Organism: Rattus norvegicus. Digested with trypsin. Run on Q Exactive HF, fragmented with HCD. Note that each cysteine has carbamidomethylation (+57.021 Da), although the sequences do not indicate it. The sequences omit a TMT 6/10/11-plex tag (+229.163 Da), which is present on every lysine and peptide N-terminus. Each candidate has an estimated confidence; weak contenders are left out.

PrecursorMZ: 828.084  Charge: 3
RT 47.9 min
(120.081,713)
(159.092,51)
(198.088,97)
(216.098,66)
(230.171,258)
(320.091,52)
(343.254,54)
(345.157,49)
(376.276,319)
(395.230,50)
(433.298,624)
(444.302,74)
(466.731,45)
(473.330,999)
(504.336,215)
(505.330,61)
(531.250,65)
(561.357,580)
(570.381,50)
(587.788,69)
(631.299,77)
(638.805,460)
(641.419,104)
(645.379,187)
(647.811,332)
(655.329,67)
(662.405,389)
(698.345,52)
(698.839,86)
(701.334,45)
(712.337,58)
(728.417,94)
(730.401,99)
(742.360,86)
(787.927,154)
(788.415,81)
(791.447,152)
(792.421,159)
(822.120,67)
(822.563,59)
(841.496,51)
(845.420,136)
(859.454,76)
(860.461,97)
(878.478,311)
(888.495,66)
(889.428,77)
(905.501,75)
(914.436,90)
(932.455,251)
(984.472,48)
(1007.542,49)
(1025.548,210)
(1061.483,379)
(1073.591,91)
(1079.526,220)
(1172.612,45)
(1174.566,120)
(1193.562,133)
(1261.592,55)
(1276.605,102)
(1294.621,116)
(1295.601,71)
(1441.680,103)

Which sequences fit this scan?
{"YFDSFGDLSSASAIM(ox)GN(deam)PK": 0.95}

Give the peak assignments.
* 120.081 = imm. F
* 230.171 = tag ion
* 320.091 = int. M(ox)GN(deam)
* 376.276 = y_1
* 473.330 = y_2
* 645.379 = y_4
* 655.329 = b_3
* 728.417 = y_5-CH4SO
* 742.360 = b_4
* 792.421 = y_5
* 841.496 = y_6-CH4SO
* 889.428 = b_5
* 905.501 = y_6
* 1061.483 = b_7
* 1174.566 = b_8
* 1261.592 = b_9

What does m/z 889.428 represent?
The peak at m/z 889.428 belongs to b_5, i.e. the first 5 residues (YFDSF), charge 1+.

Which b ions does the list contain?
b3, b4, b5, b7, b8 and b9.

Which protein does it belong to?
Hemoglobin subunit beta-1 (Hbb, P02091), residues 42 to 60 (shared; other genes: 1).